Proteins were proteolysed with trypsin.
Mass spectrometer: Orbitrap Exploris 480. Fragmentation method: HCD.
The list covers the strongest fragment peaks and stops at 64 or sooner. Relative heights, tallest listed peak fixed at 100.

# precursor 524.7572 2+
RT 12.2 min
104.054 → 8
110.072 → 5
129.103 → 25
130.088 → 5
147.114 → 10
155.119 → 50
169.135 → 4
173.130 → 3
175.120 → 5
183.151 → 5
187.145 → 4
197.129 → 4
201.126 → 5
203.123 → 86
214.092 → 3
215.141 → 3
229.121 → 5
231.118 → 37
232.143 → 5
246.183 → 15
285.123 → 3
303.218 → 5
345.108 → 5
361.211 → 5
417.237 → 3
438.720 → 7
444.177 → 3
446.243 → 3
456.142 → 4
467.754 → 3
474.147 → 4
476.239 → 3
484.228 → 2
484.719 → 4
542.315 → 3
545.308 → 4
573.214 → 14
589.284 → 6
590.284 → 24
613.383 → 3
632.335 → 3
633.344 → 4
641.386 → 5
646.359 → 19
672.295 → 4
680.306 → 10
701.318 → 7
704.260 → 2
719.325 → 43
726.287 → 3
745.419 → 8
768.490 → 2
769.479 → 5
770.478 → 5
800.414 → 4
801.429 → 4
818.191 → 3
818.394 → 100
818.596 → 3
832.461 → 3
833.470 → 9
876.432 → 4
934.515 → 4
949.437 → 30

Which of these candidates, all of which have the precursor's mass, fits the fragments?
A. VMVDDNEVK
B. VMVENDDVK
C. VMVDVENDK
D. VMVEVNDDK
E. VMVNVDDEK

VMVENDDVK, labeled B.

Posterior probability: 99%
Annotated peaks: 147.114 [y1]; 246.183 [y2]; 361.211 [y3]; 476.239 [y4]; 590.284 [y5]; 719.325 [y6]; 818.394 [y7]; 949.437 [y8]; 231.118 [b2]; 129.103 [y1-H2O]; 130.088 [y1-NH3]; 701.318 [y6-H2O]; 203.123 [a2]; 201.126 [internal-VE-CO]; 229.121 [internal-VE]; 345.108 [internal-NDD]; 444.177 [internal-NDDV]; 474.147 [internal-ENDD]; 104.054 [imm M]